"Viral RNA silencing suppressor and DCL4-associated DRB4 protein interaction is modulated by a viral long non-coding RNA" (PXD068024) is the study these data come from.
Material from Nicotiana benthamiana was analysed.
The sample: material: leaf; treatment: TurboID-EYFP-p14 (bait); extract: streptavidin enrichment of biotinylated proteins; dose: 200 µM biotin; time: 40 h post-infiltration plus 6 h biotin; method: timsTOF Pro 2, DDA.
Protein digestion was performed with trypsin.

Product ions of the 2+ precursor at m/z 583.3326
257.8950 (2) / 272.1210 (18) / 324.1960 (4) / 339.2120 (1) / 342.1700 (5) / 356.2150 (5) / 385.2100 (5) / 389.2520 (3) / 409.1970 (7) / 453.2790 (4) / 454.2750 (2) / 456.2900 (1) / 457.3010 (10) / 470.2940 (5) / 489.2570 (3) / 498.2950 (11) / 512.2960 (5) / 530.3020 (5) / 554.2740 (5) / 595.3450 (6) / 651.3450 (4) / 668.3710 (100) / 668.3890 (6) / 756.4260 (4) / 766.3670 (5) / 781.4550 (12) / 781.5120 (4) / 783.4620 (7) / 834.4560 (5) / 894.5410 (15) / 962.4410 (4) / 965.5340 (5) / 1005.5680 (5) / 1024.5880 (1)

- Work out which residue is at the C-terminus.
  Arginine, R.

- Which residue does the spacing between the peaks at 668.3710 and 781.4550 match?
  The match is leucine or isoleucine (L/I): gap 113.0840, residue mass 113.0841.

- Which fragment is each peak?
  456.2900 (y4+); 668.3710 (y6+); 781.4550 (y7+); 894.5410 (y8+); 512.2960 (y9++); 272.1210 (b3+); 385.2100 (b4+); 498.2950 (b5+); 595.3450 (b6+); 651.3450 (y6-NH3+); 1005.5680 (y9-H2O+); 470.2940 (a5+); 356.2150 (int ELL)

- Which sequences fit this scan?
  {"AAELLPDPALR": "99%"}

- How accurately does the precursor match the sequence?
  +0.3 ppm, based on a calculated m/z of 583.3324.

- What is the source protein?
  Protease Do-like 7 (LOC104240817, A0A1U7Y434, Nicotiana sylvestris), residues 730 to 740 (shared; other genes: 3).